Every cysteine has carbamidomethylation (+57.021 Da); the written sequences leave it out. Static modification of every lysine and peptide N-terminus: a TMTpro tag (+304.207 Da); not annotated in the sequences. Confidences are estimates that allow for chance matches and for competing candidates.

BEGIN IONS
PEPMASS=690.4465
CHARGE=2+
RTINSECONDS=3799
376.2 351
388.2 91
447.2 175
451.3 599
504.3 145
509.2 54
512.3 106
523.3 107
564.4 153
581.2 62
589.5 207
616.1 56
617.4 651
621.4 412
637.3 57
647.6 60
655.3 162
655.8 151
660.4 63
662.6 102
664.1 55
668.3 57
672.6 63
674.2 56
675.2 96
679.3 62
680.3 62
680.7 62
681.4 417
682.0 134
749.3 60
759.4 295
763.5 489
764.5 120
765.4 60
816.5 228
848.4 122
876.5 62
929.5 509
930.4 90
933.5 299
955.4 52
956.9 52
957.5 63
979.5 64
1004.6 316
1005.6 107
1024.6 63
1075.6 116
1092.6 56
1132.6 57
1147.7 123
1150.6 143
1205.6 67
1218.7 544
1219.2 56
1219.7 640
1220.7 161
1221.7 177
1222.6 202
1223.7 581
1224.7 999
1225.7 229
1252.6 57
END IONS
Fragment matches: 376.2 (b1); 447.2 (b2); 451.3 (y1); 504.3 (b3); 564.4 (y2); 617.4 (b4); 621.4 (y3); 660.4 (a5); 681.4 (precursor-H2O^2); 759.4 (b6); 763.5 (y5); 764.5 (y5 M+1); 816.5 (b7); 876.5 (y6); 929.5 (b8); 930.4 (b8 M+1); 933.5 (y7); 1004.6 (y8); 1005.6 (y8 M+1)
What it could be:
1) AAGIAAGIK [high, 99%]
Modifications: only the fixed ones
Chemical formula: C50[13C]14H112N12[15N]4O16
Calculated monoisotopic mass: 1378.8793 Da
Backbone bonds with an ion: 7 of 8
Order not fixed by the main ion series: none

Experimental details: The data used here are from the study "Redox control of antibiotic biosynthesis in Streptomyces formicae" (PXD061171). Sample: Streptomyces formicae. Proteins were cut into peptides with trypsin. Tandem mass spectra were obtained on Orbitrap Eclipse by means of CID fragmentation. Fragment masses are of low resolution, good to about 0.5 m/z.